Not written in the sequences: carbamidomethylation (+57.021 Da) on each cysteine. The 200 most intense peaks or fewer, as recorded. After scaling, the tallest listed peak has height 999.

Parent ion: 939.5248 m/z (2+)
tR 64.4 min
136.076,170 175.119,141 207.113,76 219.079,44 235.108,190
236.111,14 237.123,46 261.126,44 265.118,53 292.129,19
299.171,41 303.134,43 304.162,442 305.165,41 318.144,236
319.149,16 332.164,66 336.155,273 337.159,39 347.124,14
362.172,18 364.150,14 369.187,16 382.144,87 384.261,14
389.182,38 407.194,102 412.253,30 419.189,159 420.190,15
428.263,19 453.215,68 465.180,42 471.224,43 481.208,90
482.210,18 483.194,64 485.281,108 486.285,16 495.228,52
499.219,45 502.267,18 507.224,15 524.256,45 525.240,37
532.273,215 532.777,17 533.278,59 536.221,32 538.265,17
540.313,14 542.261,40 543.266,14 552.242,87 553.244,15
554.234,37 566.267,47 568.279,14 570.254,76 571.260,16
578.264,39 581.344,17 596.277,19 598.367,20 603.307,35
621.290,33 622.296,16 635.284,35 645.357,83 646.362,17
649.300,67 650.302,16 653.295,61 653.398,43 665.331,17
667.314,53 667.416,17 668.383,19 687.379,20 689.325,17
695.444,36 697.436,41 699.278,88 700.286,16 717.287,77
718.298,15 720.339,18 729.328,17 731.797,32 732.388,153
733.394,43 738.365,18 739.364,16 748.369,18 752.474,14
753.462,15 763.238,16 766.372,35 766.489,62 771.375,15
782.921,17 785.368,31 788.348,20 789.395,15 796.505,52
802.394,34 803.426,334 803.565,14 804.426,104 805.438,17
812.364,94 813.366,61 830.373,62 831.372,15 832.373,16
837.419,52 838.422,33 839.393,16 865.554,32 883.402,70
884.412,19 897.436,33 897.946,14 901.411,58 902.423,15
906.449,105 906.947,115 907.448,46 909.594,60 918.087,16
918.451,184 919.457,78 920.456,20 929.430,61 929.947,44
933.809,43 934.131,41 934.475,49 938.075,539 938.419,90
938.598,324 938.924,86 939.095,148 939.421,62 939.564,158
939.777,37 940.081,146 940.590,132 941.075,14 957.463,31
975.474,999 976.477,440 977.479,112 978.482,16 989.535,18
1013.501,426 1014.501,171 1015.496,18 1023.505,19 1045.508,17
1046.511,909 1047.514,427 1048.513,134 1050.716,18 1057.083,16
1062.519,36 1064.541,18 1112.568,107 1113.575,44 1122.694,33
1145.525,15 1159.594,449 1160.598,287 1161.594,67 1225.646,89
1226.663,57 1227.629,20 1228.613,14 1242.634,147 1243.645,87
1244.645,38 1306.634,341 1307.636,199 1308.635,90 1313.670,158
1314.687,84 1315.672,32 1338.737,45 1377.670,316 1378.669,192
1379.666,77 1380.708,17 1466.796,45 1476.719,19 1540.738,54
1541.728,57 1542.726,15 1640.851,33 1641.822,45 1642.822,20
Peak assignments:
1013.501: y9
1014.501: y9 M+1
175.119: y1
1112.568: y10
1225.646: y11
766.489: b8
1466.796: y13
1338.737: y12
1113.575: y10 M+1
653.398: b7
299.171: b4
865.554: b9
412.253: b5
687.379: y6
1015.496: y9 M+2
384.261: a5
540.313: b6
Ranked matches:
1. AVAGIQLLVPNDTPINSR (confidence 90%)
Modifications: none | Theoretical neutral mass: 1877.0371 Da | Explained intensity: 8% | Cleavages seen: 8 of 17 | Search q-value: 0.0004 | Protein match: Sll1762 protein (sll1762, P73643) | Location: 208-225 | Species: Synechocystis sp. | Termini: one end was not made by the enzyme

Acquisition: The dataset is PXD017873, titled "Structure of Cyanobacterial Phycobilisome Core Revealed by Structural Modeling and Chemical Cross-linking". Taxon: Synechocystis sp. PCC 6803 substr. GT-S. Sample details: treatment: BS3 chemical cross-linking. Proteolysis: trypsin. These spectra were measured on Q Exactive HF.